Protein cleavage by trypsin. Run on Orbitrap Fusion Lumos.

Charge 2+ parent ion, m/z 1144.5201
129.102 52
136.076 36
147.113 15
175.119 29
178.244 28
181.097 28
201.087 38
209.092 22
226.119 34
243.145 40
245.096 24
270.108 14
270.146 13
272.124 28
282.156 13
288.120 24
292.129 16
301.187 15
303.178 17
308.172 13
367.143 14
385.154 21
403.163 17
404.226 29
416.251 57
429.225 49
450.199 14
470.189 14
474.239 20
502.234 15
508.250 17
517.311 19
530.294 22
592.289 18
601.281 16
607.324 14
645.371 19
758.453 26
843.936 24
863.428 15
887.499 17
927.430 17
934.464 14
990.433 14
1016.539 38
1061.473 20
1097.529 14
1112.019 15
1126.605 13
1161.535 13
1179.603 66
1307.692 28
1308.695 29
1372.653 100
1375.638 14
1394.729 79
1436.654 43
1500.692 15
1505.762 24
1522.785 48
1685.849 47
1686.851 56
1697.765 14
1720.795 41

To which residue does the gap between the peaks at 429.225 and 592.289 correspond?
A gap of 163.064 fits tyrosine (Y), residue mass 163.063.

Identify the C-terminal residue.
Lysine, i.e. K.

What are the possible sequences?
NKWYTGYDVYAM[Oxidation]SYNPATK
Probability correct: 99%

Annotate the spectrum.
y4+	416.251
y1-H2O+	129.102
b3+	429.225
b2+	243.145
Imm-Y	136.076
b2-NH3+	226.119
y5+	530.294
b4+	592.289
y8+	927.430
y3-H2O+	301.187
y1+	147.113
y8-CH4SO+	863.428
y10-CH4SO+	1097.529
y9-CH4SO+	934.464
y10+	1161.535

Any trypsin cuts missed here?
No cut occurred after K2, so the count is 1.

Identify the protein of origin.
Fibronectin type-III domain-containing protein (CTM59_11460, A0A2M8TIS7), residues 152 to 170; the same sequence is also encoded elsewhere (other genes: 7).

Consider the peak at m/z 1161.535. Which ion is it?
The m/z 1161.535 peak is y10+, meaning the last 10 residues (YAMSYNPATK), charge 1+.